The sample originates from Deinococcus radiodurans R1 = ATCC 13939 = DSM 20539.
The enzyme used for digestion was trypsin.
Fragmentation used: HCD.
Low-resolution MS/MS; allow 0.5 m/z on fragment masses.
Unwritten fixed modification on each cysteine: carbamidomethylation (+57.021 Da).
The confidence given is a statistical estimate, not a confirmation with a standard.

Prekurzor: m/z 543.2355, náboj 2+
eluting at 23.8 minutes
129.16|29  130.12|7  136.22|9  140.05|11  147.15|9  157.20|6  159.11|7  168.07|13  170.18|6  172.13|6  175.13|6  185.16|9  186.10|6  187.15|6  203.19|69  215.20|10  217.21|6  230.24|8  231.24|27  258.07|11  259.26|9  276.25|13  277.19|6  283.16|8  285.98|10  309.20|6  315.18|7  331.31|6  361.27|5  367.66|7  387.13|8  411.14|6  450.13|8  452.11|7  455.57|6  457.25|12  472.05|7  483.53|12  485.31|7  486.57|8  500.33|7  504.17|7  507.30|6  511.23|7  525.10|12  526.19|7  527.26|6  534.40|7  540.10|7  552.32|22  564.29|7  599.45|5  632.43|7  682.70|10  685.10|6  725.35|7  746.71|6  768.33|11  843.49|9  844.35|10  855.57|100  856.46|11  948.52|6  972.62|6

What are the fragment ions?
- y1 +K, 147.15
- y2 +E, 276.25
- y4 +FE, 552.32
- y6 +SE, 768.33
- y7 +S, 855.57
- b2 +TE, 231.24
- y1-H2O, 129.16
- y2-H2O, 258.07
- a2, 203.19
- y7 isotope, 856.46

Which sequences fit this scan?
1. TESSEFEEK - confident